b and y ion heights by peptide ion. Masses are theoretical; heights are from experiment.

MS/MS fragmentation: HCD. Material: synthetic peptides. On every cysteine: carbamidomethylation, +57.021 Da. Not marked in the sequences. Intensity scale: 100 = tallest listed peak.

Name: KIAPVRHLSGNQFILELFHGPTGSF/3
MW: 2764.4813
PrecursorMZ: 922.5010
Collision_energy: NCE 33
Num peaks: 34
166.09 37 y1
242.19 20 b2
253.12 16 y2
310.14 6 y3
313.22 37 b3
411.19 6 y4
458.30 8 b8^2
501.81 10 b9^2
508.24 37 y5
530.32 2 b10^2
565.26 86 y6
587.35 35 b11^2
651.38 100 b12^2
665.45 8 b6
702.32 86 y7
724.91 76 b13^2
781.45 33 b14^2
802.50 8 b7
837.99 14 b15^2
849.39 27 y8
902.52 18 b16^2
915.59 8 b8
959.06 6 b17^2
962.47 22 y9
1032.59 6 b18^2
1091.52 22 y10
1129.08 6 y20^2
1173.69 14 b11
1204.60 33 y11
1227.14 8 y22^2
1262.66 8 y23^2
1301.74 4 b12
1317.68 14 y12
1464.75 6 y13

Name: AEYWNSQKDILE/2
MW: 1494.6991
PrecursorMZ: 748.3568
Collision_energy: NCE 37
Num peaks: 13
148.06 77 y1
201.09 100 b2
261.14 57 y2
364.15 34 b3
550.23 14 b4
617.35 15 y5
664.27 8 b5
751.30 5 b6
832.44 3 y7
879.36 2 b7
946.48 6 y8
1122.49 46 b9
1235.57 7 b10

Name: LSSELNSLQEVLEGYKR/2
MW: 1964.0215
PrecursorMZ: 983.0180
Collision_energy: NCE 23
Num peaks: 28
175.12 47 y1
303.21 26 y2
417.20 37 b4
466.28 11 y3
523.30 95 y4
530.28 21 b5
644.33 26 b6
652.34 53 y5
718.38 32 y12^2
731.36 21 b7
765.43 79 y6
774.92 63 y13^2
839.44 32 y14^2
844.44 21 b8
864.49 47 y7
882.96 95 y15^2
926.48 53 y16^2
972.50 21 b9
993.54 63 y8
1101.54 16 b10
1121.59 100 y9
1200.61 26 b11
1234.68 42 y10
1313.69 16 b12
1321.71 63 y11
1435.75 74 y12
1442.74 21 b13
1548.84 16 y13

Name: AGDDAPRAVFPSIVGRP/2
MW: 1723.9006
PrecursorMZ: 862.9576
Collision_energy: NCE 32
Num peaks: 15
244.09 3 b3
272.17 8 y2
359.12 7 b4
430.16 7 b5
527.21 2 b6
648.38 35 y12^2
683.90 100 y13^2
725.43 2 y7
741.41 30 y14^2
798.93 3 y15^2
827.44 2 y16^2
872.50 2 y8
1198.71 2 y11
1295.76 9 y12
1453.74 2 b15

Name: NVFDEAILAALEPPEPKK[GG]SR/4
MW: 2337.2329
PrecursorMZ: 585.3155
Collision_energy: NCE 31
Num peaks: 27
214.12 8 b2
351.53 2 y8^3
361.19 2 b3
365.22 2 y5^2
476.21 1 b4
478.27 6 y7^2
526.80 100 y8^2
591.32 9 y9^2
605.26 2 b5
647.86 12 y10^2
676.29 14 b6
683.38 28 y11^2
718.90 33 y12^2
729.44 5 y5
775.44 18 y13^2
789.38 12 b7
831.98 3 y14^2
858.48 1 y6
867.50 2 y15^2
902.46 3 b8
932.02 2 y16^2
955.53 5 y7
973.50 1 b9
989.53 1 y17^2
1044.54 1 b10
1052.58 15 y8
1181.63 1 y9

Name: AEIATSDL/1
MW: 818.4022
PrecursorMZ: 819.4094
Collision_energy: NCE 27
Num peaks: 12
132.10 3 y1
201.09 47 b2
247.13 26 y2
314.17 100 b3
334.16 20 y3
385.21 61 b4
435.21 35 y4
486.26 37 b5
506.25 27 y5
573.29 7 b6
619.33 17 y6
688.31 17 b7

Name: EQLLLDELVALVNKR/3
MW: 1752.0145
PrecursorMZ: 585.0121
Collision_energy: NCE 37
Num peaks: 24
175.12 13 y1
258.11 19 b2
303.21 4 y2
315.21 3 y5^2
350.73 5 y6^2
371.19 6 b3
400.26 4 y7^2
417.26 13 y3
456.80 6 y8^2
484.28 2 b4
516.33 27 y4
521.32 5 y9^2
578.84 12 y10^2
629.41 33 y5
635.38 15 y11^2
691.92 6 y12^2
700.45 100 y6
748.46 2 y13^2
799.51 61 y7
841.43 2 b7
912.60 19 y8
1041.64 9 y9
1156.67 18 y10
1269.75 6 y11

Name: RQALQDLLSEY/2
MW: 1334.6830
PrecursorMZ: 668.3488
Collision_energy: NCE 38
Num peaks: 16
182.08 38 y1
285.17 4 b2
299.18 7 b5^2
311.12 3 y2
356.20 10 b3
356.69 13 b6^2
398.16 3 y3
413.23 2 b7^2
469.29 19 b4
513.29 1 b9^2
597.35 11 b5
712.37 100 b6
825.46 40 b7
938.54 13 b8
1025.57 5 b9
1154.62 4 b10

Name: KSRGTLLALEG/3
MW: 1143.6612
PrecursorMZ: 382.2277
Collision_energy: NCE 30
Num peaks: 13
205.08 6 y2
322.20 10 b6^2
372.24 2 b3
378.74 42 b7^2
414.26 100 b8^2
429.26 1 b4
470.80 20 b9^2
530.30 2 b5
535.32 1 b10^2
643.39 15 b6
756.47 27 b7
827.51 73 b8
940.59 5 b9

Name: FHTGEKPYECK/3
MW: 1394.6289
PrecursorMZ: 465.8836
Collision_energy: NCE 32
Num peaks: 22
147.11 9 y1
285.13 100 b2
307.14 47 y2
348.65 53 y5^2
386.18 9 b3
399.20 2 b7^2
412.70 6 y6^2
436.19 15 y3
443.20 3 b4
477.22 2 y7^2
505.73 11 y8^2
545.25 2 b9^2
556.26 45 y9^2
572.25 9 b5
599.25 34 y4
624.79 6 y10^2
696.30 74 y5
700.34 3 b6
824.40 6 y6
953.44 2 y7
1010.46 3 y8
1111.51 1 y9

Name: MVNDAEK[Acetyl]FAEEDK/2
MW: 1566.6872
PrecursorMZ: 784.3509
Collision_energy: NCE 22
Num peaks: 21
147.11 16 y1
231.12 41 b2
262.14 21 y2
345.16 19 b3
391.18 17 y3
460.19 24 b4
520.22 32 y4
531.22 18 b5
591.26 37 y5
669.30 70 y11^2
718.83 16 y12^2
738.33 50 y6
830.37 22 b7
908.44 50 y7
977.44 8 b8
1037.48 50 y8
1048.48 6 b9
1108.52 37 y9
1223.54 34 y10
1306.56 7 b11
1337.59 100 y11